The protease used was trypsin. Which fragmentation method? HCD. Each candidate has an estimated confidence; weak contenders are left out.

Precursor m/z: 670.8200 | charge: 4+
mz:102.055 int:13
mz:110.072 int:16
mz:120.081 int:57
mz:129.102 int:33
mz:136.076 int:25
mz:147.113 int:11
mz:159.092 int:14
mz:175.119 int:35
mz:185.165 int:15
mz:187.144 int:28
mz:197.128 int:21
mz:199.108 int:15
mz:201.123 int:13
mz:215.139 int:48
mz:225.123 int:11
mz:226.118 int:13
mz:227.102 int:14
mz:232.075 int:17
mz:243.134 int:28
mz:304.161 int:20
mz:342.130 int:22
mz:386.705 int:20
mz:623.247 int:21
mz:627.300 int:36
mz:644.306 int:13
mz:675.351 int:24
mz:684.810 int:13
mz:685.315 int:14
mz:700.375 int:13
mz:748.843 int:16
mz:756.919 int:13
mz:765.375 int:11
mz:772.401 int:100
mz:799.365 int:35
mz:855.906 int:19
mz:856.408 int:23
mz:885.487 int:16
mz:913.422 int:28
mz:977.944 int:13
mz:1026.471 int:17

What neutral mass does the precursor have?
2679.251 Da, calculated as (m/z − 1.00728) × 4.

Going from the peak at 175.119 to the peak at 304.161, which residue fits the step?
A difference of 129.042 is observed; it matches glutamate (E), residue mass 129.043.

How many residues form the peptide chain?
Peptide length = 22 residues.

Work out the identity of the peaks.
175.12 -> y1 +R; 304.16 -> y2 +E; 627.30 -> y9++; 684.81 -> y10++ +D; 748.84 -> y11++ +Q; 799.37 -> y12++ +T; 855.91 -> y13++ +L; 913.42 -> y14++ +D; 977.94 -> y15++ +E; 1026.47 -> y16++ +P; 243.13 -> b2 +EL; 700.38 -> y5-NH3; 225.12 -> b2-H2O; 102.06 -> a1; 215.14 -> a2; 199.11 -> int. PE-CO; 201.12 -> int. LS; 227.10 -> int. PE; 342.13 -> int. PED; 120.08 -> imm F; 685.32 -> y10++ iso1; 856.41 -> y13++ iso1

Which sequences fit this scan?
ELVLSSPEDLTQDFEEMKREER [strong]